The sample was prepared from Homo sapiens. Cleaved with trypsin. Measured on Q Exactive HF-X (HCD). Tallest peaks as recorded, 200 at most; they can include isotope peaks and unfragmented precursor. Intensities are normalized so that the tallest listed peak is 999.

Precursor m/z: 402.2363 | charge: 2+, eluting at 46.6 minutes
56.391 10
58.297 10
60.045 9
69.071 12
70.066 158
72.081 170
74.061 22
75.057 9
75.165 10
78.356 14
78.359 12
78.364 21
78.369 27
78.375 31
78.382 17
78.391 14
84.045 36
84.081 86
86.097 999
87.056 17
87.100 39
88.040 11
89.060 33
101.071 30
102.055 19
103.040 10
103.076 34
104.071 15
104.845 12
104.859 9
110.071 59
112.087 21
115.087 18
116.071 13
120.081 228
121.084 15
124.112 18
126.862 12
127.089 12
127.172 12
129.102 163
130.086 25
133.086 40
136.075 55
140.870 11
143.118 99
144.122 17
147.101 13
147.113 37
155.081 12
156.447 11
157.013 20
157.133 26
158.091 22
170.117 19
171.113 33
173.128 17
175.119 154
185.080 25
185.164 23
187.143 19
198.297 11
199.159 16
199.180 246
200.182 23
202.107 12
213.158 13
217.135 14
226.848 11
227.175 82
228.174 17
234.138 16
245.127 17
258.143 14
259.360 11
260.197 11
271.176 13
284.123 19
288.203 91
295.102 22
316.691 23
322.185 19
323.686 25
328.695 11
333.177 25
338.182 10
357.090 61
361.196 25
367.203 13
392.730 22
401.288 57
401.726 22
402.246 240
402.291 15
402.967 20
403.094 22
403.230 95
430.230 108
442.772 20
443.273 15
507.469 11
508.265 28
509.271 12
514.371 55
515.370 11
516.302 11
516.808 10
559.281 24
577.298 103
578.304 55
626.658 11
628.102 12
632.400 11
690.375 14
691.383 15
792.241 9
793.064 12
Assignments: 147.113 [y1] | 333.177 [y3] | 430.230 [y4] | 577.298 [y5] | 690.375 [y6] | 227.175 [b2] | 129.102 [y1-H2O] | 130.086 [y1-NH3] | 258.143 [y2-H2O] | 199.180 [a2] | 155.081 [internal PG] | 217.135 [internal FP-CO] | 245.127 [internal FP] | 284.123 [internal PGE] | 70.066 [imm P] | 84.045 [imm E-H2O] | 84.081 [imm K-NH3] | 86.097 [imm L/I] | 102.055 [imm E] | 120.081 [imm F] | 87.100 [imm L/I M+1] | 121.084 [imm F M+1] | 200.182 [a2 M+1]
Best hit: LIFPGEK (near certain)
Modifications: none; Error: -1.0 ppm; Intensity explained: 49%; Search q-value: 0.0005; Protein match: Cytoplasmic tRNA 2-thiolation protein 2 (CTU2, Q2VPK5); Protein positions: 68-74; Species: Homo sapiens; Precursor neutral mass: 802.458 Da
Another precursor seems to contribute: AIHQQILLLR [z=3] - 175.119 [y1] | 288.203 [y2] | 322.185 [b3] | 401.288 [y3] | 514.371 [y4] | 578.304 [b5]